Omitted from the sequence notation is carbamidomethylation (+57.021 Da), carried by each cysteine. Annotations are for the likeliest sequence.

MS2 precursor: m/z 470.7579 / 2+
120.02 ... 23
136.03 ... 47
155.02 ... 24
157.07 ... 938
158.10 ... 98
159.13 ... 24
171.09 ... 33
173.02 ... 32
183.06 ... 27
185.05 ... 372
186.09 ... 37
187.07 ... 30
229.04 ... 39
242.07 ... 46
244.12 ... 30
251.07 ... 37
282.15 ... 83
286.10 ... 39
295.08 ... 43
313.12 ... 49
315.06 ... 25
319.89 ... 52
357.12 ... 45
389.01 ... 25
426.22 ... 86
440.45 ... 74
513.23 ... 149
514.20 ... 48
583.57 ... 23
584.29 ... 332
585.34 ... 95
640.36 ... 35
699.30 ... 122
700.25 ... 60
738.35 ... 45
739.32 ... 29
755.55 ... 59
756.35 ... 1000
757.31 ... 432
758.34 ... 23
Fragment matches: 756.35 [y7]; 157.07 [a2]; 757.31 [y7 isotope]; 185.05 [y1 or b2]; 584.29 [y5]; 513.23 [y4]; 699.30 [y6]; 585.34 [y5 isotope]; 426.22 [y3]; 700.25 [y6 isotope]; 313.12 [y2]; 514.20 [y4 isotope]; 242.07 [b3]; 357.12 [b4]; 295.08 [y2-H2O]
Rank 1: ALGDASLQR[Label:13C(6)15N(4)]
P(correct): 0.99
Modified residues: a heavy SILAC label on R9
Molecular formula: C32[13C]6H67N9[15N]4O14
Calculated mass: 939.5013 Da
Error: -0.1 ppm
Intensity explained: 79%
Bond coverage: 6 of 8
From protein: Coatomer subunit beta' (SEC27, P41811)
Location: 686-694
Species: Saccharomyces cerevisiae
Order not shown by the fragments: A1-L2, Q8-R9

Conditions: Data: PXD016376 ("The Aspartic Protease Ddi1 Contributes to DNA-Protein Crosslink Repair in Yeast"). Biological source: Saccharomyces cerevisiae. Recorded for this sample: material: chromatin fraction. The peptides result from digestion with trypsin. Instrument: Orbitrap Fusion; fragmentation: HCD. Fragment tolerance: 0.5 m/z.